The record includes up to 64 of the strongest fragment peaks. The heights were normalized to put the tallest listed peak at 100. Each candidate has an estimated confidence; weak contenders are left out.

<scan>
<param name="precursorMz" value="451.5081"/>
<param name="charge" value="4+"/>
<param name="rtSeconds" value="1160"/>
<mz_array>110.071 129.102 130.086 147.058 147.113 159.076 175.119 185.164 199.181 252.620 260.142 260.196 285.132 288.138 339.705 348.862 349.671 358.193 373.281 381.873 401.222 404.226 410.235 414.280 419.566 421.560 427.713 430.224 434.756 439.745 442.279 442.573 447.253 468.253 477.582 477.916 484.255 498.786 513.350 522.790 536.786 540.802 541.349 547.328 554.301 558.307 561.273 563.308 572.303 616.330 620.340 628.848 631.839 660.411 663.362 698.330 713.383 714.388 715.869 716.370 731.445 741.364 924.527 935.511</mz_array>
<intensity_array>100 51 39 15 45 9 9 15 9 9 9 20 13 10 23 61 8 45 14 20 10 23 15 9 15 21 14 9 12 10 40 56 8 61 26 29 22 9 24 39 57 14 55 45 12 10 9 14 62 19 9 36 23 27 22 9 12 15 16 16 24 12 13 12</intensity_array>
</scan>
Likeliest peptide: RITAVHEAGHAIC[Propionamide]LLK
Probability: 0.90
Close rivals: -
Modified residues: propionamide on C13
Share of listed intensity explained: 71%
Backbone bonds with an ion: 12 of 15
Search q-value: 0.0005
From protein: ATP-dependent zinc metalloprotease FtsH (ftsH, B2UMY1)
Position in protein: 550-565
Taxon: Akkermansia muciniphila
Measured neutral mass: 1802.003 Da
Stretches of unproven order: R1-A4
Annotated peaks:
147.113: y1
260.196: y2
373.281: y3
547.328: y4
660.411: y5
731.445: y6
434.756: y7 2+
498.786: y9 2+
563.308: y10 2+
631.839: y11 2+
421.560: y11 3+
442.279: b4
541.349: b5
339.705: b6 2+
404.226: b7 2+
439.745: b8 2+
935.511: b9
468.253: b9 2+
536.786: b10 2+
358.193: b10 3+
572.303: b11 2+
381.873: b11 3+
628.848: b12 2+
419.566: b12 3+
715.869: b13 2+
477.582: b13 3+
129.102: y1-H2O
130.086: y1-NH3
554.301: y10-H2O 2+
620.340: b12-NH3 2+
414.280: a4
513.350: a5
447.253: prec-NH3 4+
260.142: int. IC[Propionamide]-CO
288.138: int. IC[Propionamide]
401.222: int. IC[Propionamide]L
110.071: imm(H)
477.916: b13 3+ iso1
716.370: b13 2+ iso1

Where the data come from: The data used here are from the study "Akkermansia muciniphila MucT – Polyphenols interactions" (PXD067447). The sample material stems from Akkermansia muciniphila ATCC BAA-835. Conditions of this sample: strain: MucT (ATCC BAA-835); material: cells; medium: basal medium; treatment: vehicle control; time: 12 h. Proteins were cut into peptides with trypsin. Fragmentation: HCD; instrument: Orbitrap Exploris 480.